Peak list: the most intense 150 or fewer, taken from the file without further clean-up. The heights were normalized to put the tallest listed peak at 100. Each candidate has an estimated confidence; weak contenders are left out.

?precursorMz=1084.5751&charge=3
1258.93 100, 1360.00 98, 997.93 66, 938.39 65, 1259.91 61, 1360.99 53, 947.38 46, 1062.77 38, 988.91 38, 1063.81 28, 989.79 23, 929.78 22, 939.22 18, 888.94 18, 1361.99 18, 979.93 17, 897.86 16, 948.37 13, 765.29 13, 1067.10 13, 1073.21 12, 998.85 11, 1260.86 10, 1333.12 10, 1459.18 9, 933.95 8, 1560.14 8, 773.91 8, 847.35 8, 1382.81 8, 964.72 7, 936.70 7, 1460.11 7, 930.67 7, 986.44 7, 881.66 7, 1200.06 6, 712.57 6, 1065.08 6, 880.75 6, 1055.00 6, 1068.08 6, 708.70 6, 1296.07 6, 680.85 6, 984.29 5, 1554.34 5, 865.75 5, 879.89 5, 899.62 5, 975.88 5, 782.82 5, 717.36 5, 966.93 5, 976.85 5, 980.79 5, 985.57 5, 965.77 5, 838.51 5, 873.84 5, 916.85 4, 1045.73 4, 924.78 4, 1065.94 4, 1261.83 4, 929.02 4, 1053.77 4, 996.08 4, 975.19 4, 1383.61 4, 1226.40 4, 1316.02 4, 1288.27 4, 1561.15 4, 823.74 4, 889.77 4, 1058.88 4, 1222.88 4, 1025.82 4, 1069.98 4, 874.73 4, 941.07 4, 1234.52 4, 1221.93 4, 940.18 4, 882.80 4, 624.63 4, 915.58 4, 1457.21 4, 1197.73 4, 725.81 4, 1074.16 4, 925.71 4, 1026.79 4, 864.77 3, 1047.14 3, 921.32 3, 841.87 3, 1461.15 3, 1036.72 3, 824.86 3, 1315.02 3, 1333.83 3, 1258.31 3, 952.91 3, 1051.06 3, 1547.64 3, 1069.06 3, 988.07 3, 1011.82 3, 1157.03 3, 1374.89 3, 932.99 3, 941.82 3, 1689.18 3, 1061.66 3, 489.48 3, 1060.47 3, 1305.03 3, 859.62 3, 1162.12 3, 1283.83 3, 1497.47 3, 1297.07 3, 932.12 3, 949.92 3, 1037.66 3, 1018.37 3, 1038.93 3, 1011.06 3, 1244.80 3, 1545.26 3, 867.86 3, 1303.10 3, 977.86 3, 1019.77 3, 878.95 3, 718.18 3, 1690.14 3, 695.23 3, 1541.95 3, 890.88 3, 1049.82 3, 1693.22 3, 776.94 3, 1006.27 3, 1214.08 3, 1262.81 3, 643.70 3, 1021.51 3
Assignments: 489.48 -> y4 | 1062.77 -> y9 | 1258.93 -> y11 | 1360.00 -> y12 | 1459.18 -> y13 | 1560.14 -> y14 | 1689.18 -> y15 | 880.75 -> b9 | 1221.93 -> b12 | 1693.22 -> b17 | 897.86 -> b18^2 | 947.38 -> b19^2 | 997.93 -> b20^2 | 1333.12 -> b26^2 | 888.94 -> b18-H2O^2 | 938.39 -> b19-H2O^2 | 988.91 -> b20-H2O^2 | 1063.81 -> y9 iso1 | 1259.91 -> y11 iso1 | 1360.99 -> y12 iso1 | 1460.11 -> y13 iso1 | 1561.15 -> y14 iso1 | 1690.14 -> y15 iso1
Likeliest peptide: QPAGPKPGFIVEGATLETVTPVPYDVVNDLK
Reliability: 90%
Modifications: none
Formula: C149H235N35O46
Theoretical neutral mass: 3250.7125 Da
Precursor mass error: -2.8 ppm
Backbone bonds with an ion: 10 of 30
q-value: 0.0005
From protein: Uncharacterized protein (SELMODRAFT_170832, D8RES0)
Position in protein: 127-157
Precursor neutral mass: 3250.703 Da

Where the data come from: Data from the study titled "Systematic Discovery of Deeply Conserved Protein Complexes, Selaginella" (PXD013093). This one is from Selaginella moellendorffii. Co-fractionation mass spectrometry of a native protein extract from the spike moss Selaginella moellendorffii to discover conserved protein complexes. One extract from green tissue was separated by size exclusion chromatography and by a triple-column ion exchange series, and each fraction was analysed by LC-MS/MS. The sample: run type: fraction series; material: green tissue; extract: native protein extract, size exclusion chromatography; fraction: SEC fraction 06. Protease for the digest: trypsin. Instrument: Orbitrap Fusion Lumos. Fragments were measured at unit resolution, so match them within 0.5 m/z.